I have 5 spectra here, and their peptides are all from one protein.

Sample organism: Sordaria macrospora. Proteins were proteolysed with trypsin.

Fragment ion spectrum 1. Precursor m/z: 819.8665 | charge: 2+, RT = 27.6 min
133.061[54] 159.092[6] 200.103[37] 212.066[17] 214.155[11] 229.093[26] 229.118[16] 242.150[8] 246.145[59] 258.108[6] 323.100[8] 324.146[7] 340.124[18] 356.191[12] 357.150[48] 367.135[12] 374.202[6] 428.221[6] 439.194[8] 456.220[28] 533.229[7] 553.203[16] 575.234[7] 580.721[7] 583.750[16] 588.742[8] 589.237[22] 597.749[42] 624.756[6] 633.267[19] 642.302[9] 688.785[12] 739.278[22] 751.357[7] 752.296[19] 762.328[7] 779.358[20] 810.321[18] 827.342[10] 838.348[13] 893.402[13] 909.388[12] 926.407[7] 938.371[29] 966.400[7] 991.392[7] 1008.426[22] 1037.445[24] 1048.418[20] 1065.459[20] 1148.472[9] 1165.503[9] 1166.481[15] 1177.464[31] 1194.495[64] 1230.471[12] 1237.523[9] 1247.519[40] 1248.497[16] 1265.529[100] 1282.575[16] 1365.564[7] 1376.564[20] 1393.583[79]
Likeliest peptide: NNQVWHNDGEAQIN (confident)
Labelled peaks:
133.061[54] [y1] 159.092[6] [W immonium] 200.103[37] [internal AQ] 212.066[17] [b2-17] 214.155[11] [internal QI-28] 229.093[26] [b2] 229.118[16] [y2-17] 242.150[8] [internal QI] 246.145[59] [y2] 258.108[6] [internal GEA] 323.100[8] [unassigned] 324.146[7] [internal WH] 340.124[18] [b3-17] 356.191[12] [y3-18] 357.150[48] [b3] 367.135[12] [internal HND] 374.202[6] [y3] 428.221[6] [unassigned] 439.194[8] [b4-17] 456.220[28] [b4] 533.229[7] [b9^2] 553.203[16] [unassigned] 575.234[7] [unassigned] 580.721[7] [unassigned] 583.750[16] [y10-17^2] 588.742[8] [b10-18^2] 589.237[22] [b10-17^2] 597.749[42] [b10^2] 624.756[6] [b11-17^2] 633.267[19] [b11^2] 642.302[9] [b5] 688.785[12] [b12-17^2] 739.278[22] [unassigned] 751.357[7] [unassigned] 752.296[19] [unassigned] 762.328[7] [b6-17] 779.358[20] [b6] 810.321[18] [unassigned] 827.342[10] [unassigned] 838.348[13] [unassigned] 893.402[13] [b7] 909.388[12] [unassigned] 926.407[7] [unassigned] 938.371[29] [unassigned] 966.400[7] [unassigned] 991.392[7] [b8-17] 1008.426[22] [b8] 1037.445[24] [unassigned] 1048.418[20] [b9-17] 1065.459[20] [b9] 1148.472[9] [unassigned] 1165.503[9] [y10-18] 1166.481[15] [y10-17] 1177.464[31] [b10-17] 1194.495[64] [b10] 1230.471[12] [unassigned] 1237.523[9] [unassigned] 1247.519[40] [b11-18] 1248.497[16] [b11-17] 1265.529[100] [b11] 1282.575[16] [y11] 1365.564[7] [unassigned] 1376.564[20] [b12-17] 1393.583[79] [b12]

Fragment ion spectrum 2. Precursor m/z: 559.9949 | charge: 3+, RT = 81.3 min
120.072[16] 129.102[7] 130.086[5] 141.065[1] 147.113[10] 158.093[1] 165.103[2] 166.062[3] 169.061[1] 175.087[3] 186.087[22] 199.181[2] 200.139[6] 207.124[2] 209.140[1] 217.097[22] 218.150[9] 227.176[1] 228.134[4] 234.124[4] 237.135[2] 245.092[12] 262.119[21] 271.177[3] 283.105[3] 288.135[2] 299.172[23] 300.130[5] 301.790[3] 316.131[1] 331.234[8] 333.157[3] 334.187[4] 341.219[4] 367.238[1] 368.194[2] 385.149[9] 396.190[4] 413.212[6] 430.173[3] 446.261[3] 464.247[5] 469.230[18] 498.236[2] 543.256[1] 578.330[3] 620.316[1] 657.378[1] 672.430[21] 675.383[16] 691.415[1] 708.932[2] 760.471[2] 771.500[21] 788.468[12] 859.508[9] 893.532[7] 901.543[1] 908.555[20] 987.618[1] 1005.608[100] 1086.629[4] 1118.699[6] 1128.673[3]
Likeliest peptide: FNANLLPHVLLDIAK (confident)
Labelled peaks:
120.072[16] [unassigned] 129.102[7] [y1-18] 130.086[5] [y1-17] 141.065[1] [unassigned] 147.113[10] [y1] 158.093[1] [internal NA-28] 165.103[2] [unassigned] 166.062[3] [unassigned] 169.061[1] [unassigned] 175.087[3] [unassigned] 186.087[22] [internal NA] 199.181[2] [internal LL-28] 200.139[6] [y2-18] 207.124[2] [unassigned] 209.140[1] [internal HV-28] 217.097[22] [unassigned] 218.150[9] [y2] 227.176[1] [internal LL] 228.134[4] [internal NL] 234.124[4] [a2] 237.135[2] [internal HV] 245.092[12] [b2-17] 262.119[21] [b2] 271.177[3] [unassigned] 283.105[3] [unassigned] 288.135[2] [unassigned] 299.172[23] [internal ANL] 300.130[5] [internal NAN] 301.790[3] [unassigned] 316.131[1] [b3-17] 331.234[8] [y3] 333.157[3] [b3] 334.187[4] [internal PHV] 341.219[4] [internal NLL] 367.238[1] [unassigned] 368.194[2] [unassigned] 385.149[9] [unassigned] 396.190[4] [unassigned] 413.212[6] [internal NANL] 430.173[3] [b4-17] 446.261[3] [y4] 464.247[5] [unassigned] 469.230[18] [unassigned] 498.236[2] [unassigned] 543.256[1] [b5-17] 578.330[3] [unassigned] 620.316[1] [unassigned] 657.378[1] [unassigned] 672.430[21] [y6] 675.383[16] [internal PHVLLD] 691.415[1] [unassigned] 708.932[2] [y13^2] 760.471[2] [unassigned] 771.500[21] [y7] 788.468[12] [unassigned] 859.508[9] [unassigned] 893.532[7] [unassigned] 901.543[1] [unassigned] 908.555[20] [y8] 987.618[1] [unassigned] 1005.608[100] [y9] 1086.629[4] [unassigned] 1118.699[6] [y10] 1128.673[3] [unassigned]

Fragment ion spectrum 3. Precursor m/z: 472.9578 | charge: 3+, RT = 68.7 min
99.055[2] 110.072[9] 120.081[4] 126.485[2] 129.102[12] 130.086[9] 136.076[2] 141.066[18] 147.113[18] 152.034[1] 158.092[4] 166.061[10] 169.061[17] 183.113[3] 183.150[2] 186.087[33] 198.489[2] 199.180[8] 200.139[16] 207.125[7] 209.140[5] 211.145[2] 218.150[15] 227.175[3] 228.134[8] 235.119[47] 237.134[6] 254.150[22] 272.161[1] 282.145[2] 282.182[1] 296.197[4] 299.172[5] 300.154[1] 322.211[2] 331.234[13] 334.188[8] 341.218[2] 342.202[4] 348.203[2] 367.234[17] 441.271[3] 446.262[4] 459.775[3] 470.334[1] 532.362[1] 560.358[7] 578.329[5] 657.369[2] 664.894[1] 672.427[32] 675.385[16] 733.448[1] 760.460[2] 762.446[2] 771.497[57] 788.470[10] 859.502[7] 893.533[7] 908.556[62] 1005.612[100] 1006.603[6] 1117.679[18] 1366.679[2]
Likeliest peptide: ANLLPHVLLDIAK (confident)
Labelled peaks:
99.055[2] [unassigned] 110.072[9] [H immonium] 120.081[4] [unassigned] 126.485[2] [unassigned] 129.102[12] [y1-18] 130.086[9] [y1-17] 136.076[2] [unassigned] 141.066[18] [unassigned] 147.113[18] [y1] 152.034[1] [unassigned] 158.092[4] [a2] 166.061[10] [unassigned] 169.061[17] [b2-17] 183.113[3] [unassigned] 183.150[2] [internal LP-28] 186.087[33] [b2] 198.489[2] [unassigned] 199.180[8] [internal LL-28] 200.139[16] [y2-18] 207.125[7] [internal PH-28] 209.140[5] [internal HV-28] 211.145[2] [internal LP] 218.150[15] [y2] 227.175[3] [internal LL] 228.134[8] [internal NL] 235.119[47] [internal PH] 237.134[6] [internal HV] 254.150[22] [unassigned] 272.161[1] [unassigned] 282.145[2] [b3-17] 282.182[1] [unassigned] 296.197[4] [unassigned] 299.172[5] [b3] 300.154[1] [internal DIA] 322.211[2] [unassigned] 331.234[13] [y3] 334.188[8] [internal PHV] 341.218[2] [internal NLL] 342.202[4] [internal LLD] 348.203[2] [internal LPH] 367.234[17] [unassigned] 441.271[3] [internal VLLD] 446.262[4] [y4] 459.775[3] [unassigned] 470.334[1] [unassigned] 532.362[1] [unassigned] 560.358[7] [internal PHVLL] 578.329[5] [unassigned] 657.369[2] [unassigned] 664.894[1] [y12-17^2] 672.427[32] [y6] 675.385[16] [internal PHVLLD] 733.448[1] [unassigned] 760.460[2] [unassigned] 762.446[2] [unassigned] 771.497[57] [y7] 788.470[10] [unassigned] 859.502[7] [unassigned] 893.533[7] [unassigned] 908.556[62] [y8] 1005.612[100] [y9] 1006.603[6] [unassigned] 1117.679[18] [unassigned] 1366.679[2] [unassigned]

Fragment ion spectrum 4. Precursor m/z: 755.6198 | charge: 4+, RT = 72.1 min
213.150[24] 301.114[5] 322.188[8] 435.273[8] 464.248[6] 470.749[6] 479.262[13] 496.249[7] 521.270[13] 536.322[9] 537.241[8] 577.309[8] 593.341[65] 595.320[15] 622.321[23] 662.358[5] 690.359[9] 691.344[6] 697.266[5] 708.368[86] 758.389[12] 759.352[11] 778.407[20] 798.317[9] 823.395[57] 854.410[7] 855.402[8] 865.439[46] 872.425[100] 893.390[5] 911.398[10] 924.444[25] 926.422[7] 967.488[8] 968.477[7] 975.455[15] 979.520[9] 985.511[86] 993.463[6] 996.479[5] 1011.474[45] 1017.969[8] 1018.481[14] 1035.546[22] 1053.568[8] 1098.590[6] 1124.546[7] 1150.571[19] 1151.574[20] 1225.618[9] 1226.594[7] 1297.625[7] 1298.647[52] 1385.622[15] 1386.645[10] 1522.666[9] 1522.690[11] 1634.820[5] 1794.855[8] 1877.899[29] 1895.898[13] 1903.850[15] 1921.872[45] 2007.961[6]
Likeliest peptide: ISGHTVYNLLANDVHC[Carbamidomethyl]TLSTDN[Deamidated]GTLFR (confident)
Labelled peaks:
213.150[24] [unassigned] 301.114[5] [internal AND] 322.188[8] [y2] 435.273[8] [y3] 464.248[6] [unassigned] 470.749[6] [unassigned] 479.262[13] [unassigned] 496.249[7] [b5] 521.270[13] [unassigned] 536.322[9] [y4] 537.241[8] [unassigned] 577.309[8] [b6-18] 593.341[65] [y5] 595.320[15] [b6] 622.321[23] [unassigned] 662.358[5] [unassigned] 690.359[9] [y6-18] 691.344[6] [y6-17] 697.266[5] [unassigned] 708.368[86] [y6] 758.389[12] [b7] 759.352[11] [unassigned] 778.407[20] [unassigned] 798.317[9] [unassigned] 823.395[57] [y7] 854.410[7] [b8-18] 855.402[8] [b8-17] 865.439[46] [unassigned] 872.425[100] [b8] 893.390[5] [unassigned] 911.398[10] [unassigned] 924.444[25] [y8] 926.422[7] [unassigned] 967.488[8] [b9-18] 968.477[7] [b9-17] 975.455[15] [unassigned] 979.520[9] [unassigned] 985.511[86] [b9] 993.463[6] [y9-18] 996.479[5] [b18-17^2] 1011.474[45] [y9] 1017.969[8] [y18^2] 1018.481[14] [unassigned] 1035.546[22] [unassigned] 1053.568[8] [unassigned] 1098.590[6] [b10] 1124.546[7] [y10] 1150.571[19] [unassigned] 1151.574[20] [unassigned] 1225.618[9] [y11] 1226.594[7] [unassigned] 1297.625[7] [unassigned] 1298.647[52] [unassigned] 1385.622[15] [y12] 1386.645[10] [unassigned] 1522.666[9] [unassigned] 1522.690[11] [y13] 1634.820[5] [b15] 1794.855[8] [b16] 1877.899[29] [b17-18] 1895.898[13] [b17] 1903.850[15] [y17-18] 1921.872[45] [y17] 2007.961[6] [unassigned]

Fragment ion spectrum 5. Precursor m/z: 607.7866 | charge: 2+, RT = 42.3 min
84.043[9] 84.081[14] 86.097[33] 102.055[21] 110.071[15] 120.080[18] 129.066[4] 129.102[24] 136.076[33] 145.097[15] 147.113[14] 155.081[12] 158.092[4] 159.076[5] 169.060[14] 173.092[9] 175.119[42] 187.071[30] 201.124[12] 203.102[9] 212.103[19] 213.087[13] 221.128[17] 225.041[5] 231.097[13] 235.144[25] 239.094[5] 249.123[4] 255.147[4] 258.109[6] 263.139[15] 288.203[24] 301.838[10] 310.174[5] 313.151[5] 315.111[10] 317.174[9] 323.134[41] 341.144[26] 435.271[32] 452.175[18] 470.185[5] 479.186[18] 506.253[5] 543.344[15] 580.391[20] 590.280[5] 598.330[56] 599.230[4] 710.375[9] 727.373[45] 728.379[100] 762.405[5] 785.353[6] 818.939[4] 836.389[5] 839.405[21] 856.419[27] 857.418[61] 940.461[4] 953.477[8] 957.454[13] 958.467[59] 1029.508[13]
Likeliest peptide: EGATEEYFLR (confident)
Labelled peaks:
84.043[9] [E-18 immonium] 84.081[14] [unassigned] 86.097[33] [L/I immonium] 102.055[21] [a1] 110.071[15] [unassigned] 120.080[18] [F immonium] 129.066[4] [unassigned] 129.102[24] [unassigned] 136.076[33] [Y immonium] 145.097[15] [unassigned] 147.113[14] [unassigned] 155.081[12] [unassigned] 158.092[4] [y1-17] 159.076[5] [a2] 169.060[14] [b2-18] 173.092[9] [unassigned] 175.119[42] [y1] 187.071[30] [b2] 201.124[12] [unassigned] 203.102[9] [unassigned] 212.103[19] [unassigned] 213.087[13] [unassigned] 221.128[17] [unassigned] 225.041[5] [unassigned] 231.097[13] [unassigned] 235.144[25] [unassigned] 239.094[5] [unassigned] 249.123[4] [unassigned] 255.147[4] [unassigned] 258.109[6] [b3] 263.139[15] [unassigned] 288.203[24] [y2] 301.838[10] [unassigned] 310.174[5] [unassigned] 313.151[5] [unassigned] 315.111[10] [unassigned] 317.174[9] [unassigned] 323.134[41] [unassigned] 341.144[26] [b4-18] 435.271[32] [y3] 452.175[18] [unassigned] 470.185[5] [b5-18] 479.186[18] [unassigned] 506.253[5] [unassigned] 543.344[15] [unassigned] 580.391[20] [unassigned] 590.280[5] [unassigned] 598.330[56] [y4] 599.230[4] [b6-18] 710.375[9] [unassigned] 727.373[45] [y5] 728.379[100] [unassigned] 762.405[5] [unassigned] 785.353[6] [unassigned] 818.939[4] [unassigned] 836.389[5] [unassigned] 839.405[21] [unassigned] 856.419[27] [y6] 857.418[61] [unassigned] 940.461[4] [unassigned] 953.477[8] [unassigned] 957.454[13] [y7] 958.467[59] [unassigned] 1029.508[13] [unassigned]

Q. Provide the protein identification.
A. Adenosine deaminase domain-containing protein (SMACR_07113, A0A8S8ZWW9).

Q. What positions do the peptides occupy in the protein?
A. EGATEEYFLR (145-154), FNANLLPHVLLDIAK (249-263), ANLLPHVLLDIAK (251-263), NNQVWHNDGEAQIN (455-468), ISGHTVYNLLANDVHCTLSTDNGTLFR (637-663).

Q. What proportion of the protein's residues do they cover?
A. The sequence coverage is 66 of 760 residues, equal to 9%.